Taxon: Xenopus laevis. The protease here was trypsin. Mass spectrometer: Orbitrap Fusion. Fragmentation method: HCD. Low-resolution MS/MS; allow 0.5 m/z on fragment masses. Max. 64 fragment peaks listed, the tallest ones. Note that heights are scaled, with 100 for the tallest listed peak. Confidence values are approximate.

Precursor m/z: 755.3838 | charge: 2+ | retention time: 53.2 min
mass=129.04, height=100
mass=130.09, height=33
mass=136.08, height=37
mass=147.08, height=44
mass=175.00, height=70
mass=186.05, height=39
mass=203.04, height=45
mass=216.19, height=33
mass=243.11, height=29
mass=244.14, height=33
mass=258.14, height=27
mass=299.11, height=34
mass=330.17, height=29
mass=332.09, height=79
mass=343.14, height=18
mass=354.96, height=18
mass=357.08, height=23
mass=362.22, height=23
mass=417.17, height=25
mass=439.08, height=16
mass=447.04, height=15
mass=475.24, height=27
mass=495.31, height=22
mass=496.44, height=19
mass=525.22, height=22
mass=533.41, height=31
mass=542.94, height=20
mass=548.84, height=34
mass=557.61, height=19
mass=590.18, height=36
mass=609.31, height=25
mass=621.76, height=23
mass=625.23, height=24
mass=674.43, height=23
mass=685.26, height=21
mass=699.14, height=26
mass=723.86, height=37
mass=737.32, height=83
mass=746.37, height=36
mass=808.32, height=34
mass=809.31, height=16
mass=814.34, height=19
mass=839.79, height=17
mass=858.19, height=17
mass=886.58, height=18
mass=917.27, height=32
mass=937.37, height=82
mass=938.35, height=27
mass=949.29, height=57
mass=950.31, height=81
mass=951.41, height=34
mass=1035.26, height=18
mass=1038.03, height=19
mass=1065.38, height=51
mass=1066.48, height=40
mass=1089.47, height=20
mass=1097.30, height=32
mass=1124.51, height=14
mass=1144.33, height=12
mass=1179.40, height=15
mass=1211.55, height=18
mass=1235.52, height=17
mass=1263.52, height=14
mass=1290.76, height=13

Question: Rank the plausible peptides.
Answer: AMEIKEAFDLSQK, probability 99%

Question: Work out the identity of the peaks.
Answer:
- y1, 147.08
- y3, 362.22
- y4, 475.24
- y5, 590.18
- y6, 737.32
- y7, 808.32
- y8, 937.37
- y9, 1065.38
- y9(2+), 533.41
- b2, 203.04
- b3, 332.09
- b11, 1235.52
- y1-H2O, 129.04
- y2-NH3, 258.14
- b6-NH3, 685.26
- a2, 175.00
- a4, 417.17
- precursor-H2O(2+), 746.37
- y7 13C, 809.31
- y8 13C, 938.35
- y9 13C, 1066.48

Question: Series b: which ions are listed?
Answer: b2, b3 and b11.

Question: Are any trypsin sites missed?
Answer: 1 found, after K5.

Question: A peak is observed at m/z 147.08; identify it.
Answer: m/z 147.08: y1, the last residue (K), charge 1+.